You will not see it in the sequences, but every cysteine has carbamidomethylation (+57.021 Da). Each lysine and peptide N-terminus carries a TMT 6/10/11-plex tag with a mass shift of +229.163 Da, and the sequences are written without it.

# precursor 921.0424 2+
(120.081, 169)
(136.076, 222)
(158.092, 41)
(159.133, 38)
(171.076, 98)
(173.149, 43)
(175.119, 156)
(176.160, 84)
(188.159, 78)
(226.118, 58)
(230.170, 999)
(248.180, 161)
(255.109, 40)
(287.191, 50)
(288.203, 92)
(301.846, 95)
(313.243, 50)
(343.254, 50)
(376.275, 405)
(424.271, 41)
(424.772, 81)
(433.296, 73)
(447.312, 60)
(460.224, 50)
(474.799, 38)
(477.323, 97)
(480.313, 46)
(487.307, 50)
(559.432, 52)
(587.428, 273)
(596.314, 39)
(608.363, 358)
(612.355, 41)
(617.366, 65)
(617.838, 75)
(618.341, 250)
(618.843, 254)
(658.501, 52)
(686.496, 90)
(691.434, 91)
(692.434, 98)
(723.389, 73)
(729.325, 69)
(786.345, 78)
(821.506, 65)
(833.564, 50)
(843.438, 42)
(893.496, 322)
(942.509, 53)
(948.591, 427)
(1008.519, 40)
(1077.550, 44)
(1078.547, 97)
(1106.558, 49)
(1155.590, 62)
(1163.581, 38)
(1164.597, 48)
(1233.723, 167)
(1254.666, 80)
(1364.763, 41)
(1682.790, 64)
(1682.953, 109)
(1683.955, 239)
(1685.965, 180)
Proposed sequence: KVFDGIDMTK (near certain, 99%)
Modified residues: only the fixed ones; Bond coverage: 8 of 9; Source protein: Calmodulin-like protein 3 (A0A565DC68); Protein positions: 121-130; Measured neutral mass: 1840.070 Da
Fragment ions:
376.275 y1
477.323 y2
608.363 y3
723.389 y4
893.496 y6
1008.519 y7
1155.590 y8
1254.666 y9
587.428 b1
686.496 b2
833.564 b3
948.591 b4
1233.723 b7
617.366 b7++
1364.763 b8
559.432 a1
658.501 a2
120.081 imm. F
230.170 intact tag

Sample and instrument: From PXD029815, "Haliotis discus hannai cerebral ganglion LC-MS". The sample derives from Haliotis discus hannai. Recorded for this sample: run type: fraction series; material: cerebral ganglion; time of day: 00:00 (group D) and 12:00 (group L) mixed in TMT set. Proteins were subjected to digestion with trypsin. Spectra from LTQ FT, fragmentation method HCD.